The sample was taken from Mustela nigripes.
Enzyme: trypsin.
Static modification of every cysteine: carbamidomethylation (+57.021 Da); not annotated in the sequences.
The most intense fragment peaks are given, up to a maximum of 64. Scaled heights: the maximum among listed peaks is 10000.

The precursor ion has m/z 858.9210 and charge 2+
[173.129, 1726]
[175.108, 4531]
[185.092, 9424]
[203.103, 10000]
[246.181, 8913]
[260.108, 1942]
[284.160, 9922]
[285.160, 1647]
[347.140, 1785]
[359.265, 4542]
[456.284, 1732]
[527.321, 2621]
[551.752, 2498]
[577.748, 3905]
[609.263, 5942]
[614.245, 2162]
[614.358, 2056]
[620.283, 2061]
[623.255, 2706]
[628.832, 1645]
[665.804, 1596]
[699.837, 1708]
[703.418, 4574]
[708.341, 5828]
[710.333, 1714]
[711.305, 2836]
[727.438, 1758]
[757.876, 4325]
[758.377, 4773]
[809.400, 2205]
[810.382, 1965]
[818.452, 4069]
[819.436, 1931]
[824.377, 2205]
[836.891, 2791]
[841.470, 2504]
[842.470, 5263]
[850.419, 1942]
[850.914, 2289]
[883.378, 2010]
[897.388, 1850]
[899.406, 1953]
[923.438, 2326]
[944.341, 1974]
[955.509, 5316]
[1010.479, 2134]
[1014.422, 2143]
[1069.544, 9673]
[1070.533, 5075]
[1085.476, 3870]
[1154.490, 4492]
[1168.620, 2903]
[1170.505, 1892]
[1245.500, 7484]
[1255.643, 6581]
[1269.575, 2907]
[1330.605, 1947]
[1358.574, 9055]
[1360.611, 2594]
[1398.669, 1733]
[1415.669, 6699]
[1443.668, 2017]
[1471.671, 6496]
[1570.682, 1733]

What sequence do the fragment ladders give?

The 2+ precursor ion, m/z 858.9210, has neutral mass 1715.827 Da.

y series read C-terminus first; origin at water plus a proton (19.018):
y2 246.181: +227.163 = perhaps K + V (order unknown)
y3 359.265: +113.084 = L/I
y ion 703.418: +344.153 = unidentified residues
y ion 818.452: +115.034 = D
y ion 955.509: +137.057 = H
y ion 1069.544: +114.035 = N
y ion 1168.620: +99.076 = V
y ion 1255.643: +87.023 = S
y ion 1415.669: +160.026 = C(+57.02)
MH+ - last y ion: 301.17 = unidentified residues

b-ion series, N-terminus onward, starting at 1.007 (a proton):
b2 203.103: +202.096 = perhaps A + M, or T + T (order unknown)
b ion 899.406: +696.303 = unidentified residues
b ion 1014.422: +115.016 = D
b ion 1085.476: +71.054 = A
b ion 1245.500: +160.024 = C(+57.02)
b ion 1358.574: +113.074 = L/I
b ion 1471.671: +113.097 = L/I
From: last b ion; to: whole peptide (MH+ - H2O); difference: 227.15 = perhaps A + R, or K + V (order unknown)

The complement of y 1415.669 lies 99.07 from b 203.103: V

Partial sequence: <202.096>VCSVNHDACLL<227.163>. Each L may be isoleucine.

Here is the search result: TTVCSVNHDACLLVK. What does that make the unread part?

202.096: TT, 202.095 by calculation
227.163: VK, 227.163 by calculation
The peptide's calculated mass is 1715.833 Da.

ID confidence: 0.99
Ion assignments: y2 = 246.18 | y3 = 359.27 | y6 = 703.42 | y7 = 818.45 | y8 = 955.51 | y9 = 1069.54 | y10 = 1168.62 | y11 = 1255.64 | y12 = 1415.67 | y12^2 = 708.34 | y13^2 = 757.88 | b2 = 203.10 | b8 = 899.41 | b9 = 1014.42 | b10 = 1085.48 | b11 = 1245.50 | b11^2 = 623.26 | b12 = 1358.57 | b13 = 1471.67 | y12-NH3 = 1398.67 | y12-NH3^2 = 699.84 | b2-H2O = 185.09 | b3-H2O = 284.16 | b11-H2O^2 = 614.25 | a2 = 175.11 | a13 = 1443.67 | parent-NH3^2 = 850.42 | int(VC) = 260.11 | int(VCS) = 347.14 | y13^2 isotope = 758.38 | parent-NH3^2 isotope = 850.91